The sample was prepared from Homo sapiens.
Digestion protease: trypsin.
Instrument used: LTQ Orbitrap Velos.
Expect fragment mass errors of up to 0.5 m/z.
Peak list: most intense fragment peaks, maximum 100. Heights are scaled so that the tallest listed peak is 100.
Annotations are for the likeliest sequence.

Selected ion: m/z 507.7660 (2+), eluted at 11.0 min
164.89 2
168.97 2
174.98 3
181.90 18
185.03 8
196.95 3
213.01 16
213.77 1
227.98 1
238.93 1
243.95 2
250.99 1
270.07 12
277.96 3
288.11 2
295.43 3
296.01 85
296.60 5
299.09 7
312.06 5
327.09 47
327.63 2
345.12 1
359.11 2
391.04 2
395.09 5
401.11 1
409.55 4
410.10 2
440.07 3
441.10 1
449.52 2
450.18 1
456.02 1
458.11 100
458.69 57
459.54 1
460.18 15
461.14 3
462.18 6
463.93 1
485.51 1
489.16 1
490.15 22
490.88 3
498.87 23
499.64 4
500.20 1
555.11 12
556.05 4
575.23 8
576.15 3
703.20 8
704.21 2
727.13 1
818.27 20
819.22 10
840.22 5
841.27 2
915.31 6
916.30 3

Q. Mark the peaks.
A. y(1) +R at 174.98, y(2) +I at 288.11, y(3) +A at 359.11, y(4) +T at 460.18, y(5) +D at 575.23, y(6) +Q at 703.20, y(7) +D at 818.27, y(7) 2+ at 409.55, y(8) +P at 915.31, y(8) 2+ at 458.11, b(2) +VP at 196.95, b(3) +D at 312.06, b(4) +Q at 440.07, b(5) +D at 555.11, b(8) +TAI at 840.22, y(2)-H2O at 270.07, precursor-H2O 2+ at 498.87, b(4) iso1 at 441.10, y(4) iso1 at 461.14, b(5) iso1 at 556.05, y(5) iso1 at 576.15, y(6) iso1 at 704.21, y(7) iso1 at 819.22, b(8) iso1 at 841.27, y(8) iso1 at 916.30

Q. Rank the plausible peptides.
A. VPDQDTAIR
ID confidence: 99%

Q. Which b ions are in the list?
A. b2, b3, b4, b5 and b8.